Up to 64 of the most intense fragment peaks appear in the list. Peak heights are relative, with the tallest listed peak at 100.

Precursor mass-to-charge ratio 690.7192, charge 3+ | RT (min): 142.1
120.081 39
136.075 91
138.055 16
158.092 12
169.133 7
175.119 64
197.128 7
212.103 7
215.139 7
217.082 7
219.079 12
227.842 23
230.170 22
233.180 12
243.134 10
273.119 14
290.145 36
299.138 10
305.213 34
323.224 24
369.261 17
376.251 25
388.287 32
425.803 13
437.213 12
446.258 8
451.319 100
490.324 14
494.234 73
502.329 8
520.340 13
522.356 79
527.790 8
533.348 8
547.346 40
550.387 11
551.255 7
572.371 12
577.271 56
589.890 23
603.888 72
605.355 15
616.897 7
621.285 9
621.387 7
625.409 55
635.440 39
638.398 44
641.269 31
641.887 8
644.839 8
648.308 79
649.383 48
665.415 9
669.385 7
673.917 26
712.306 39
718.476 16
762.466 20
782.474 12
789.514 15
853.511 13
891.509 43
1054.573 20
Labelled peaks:
m/z 451.32: y1
m/z 522.36: y2
m/z 635.44: y3
m/z 782.47: y4
m/z 853.51: y5
m/z 520.34: b2
m/z 649.38: b3
m/z 762.47: b4
m/z 891.51: b5
m/z 446.26: b5²⁺
m/z 1054.57: b6
m/z 527.79: b6²⁺
m/z 644.84: b8²⁺
m/z 718.48: y4-CH4SO
m/z 789.51: y5-CH4SO
m/z 502.33: b2-H2O
m/z 621.39: a3
m/z 669.39: p-CH4SO³⁺
m/z 136.08: imm(Y)
m/z 305.21: whole tag
Ranked matches:
1. K(tmtpro)SEIEYYAM(ox)LAK(tmtpro) - 0.99
Modified residues: a TMTpro tag on K1, oxidation on M9 and a TMTpro tag on K12 | Intensity explained: 35% | Bond coverage: 10 of 11 | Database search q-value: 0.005 | From protein: Large ribosomal subunit protein eL30 (RPL30, P62888) | Order not shown by the fragments: K1-S2

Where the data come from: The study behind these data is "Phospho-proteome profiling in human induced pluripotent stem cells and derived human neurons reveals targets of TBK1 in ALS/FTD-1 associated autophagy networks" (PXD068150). Sample organism: Homo sapiens. Recorded for this sample: method: TMTpro 18-plex, Orbitrap HCD MS2. Digestion enzyme: trypsin. Fragmented using HCD.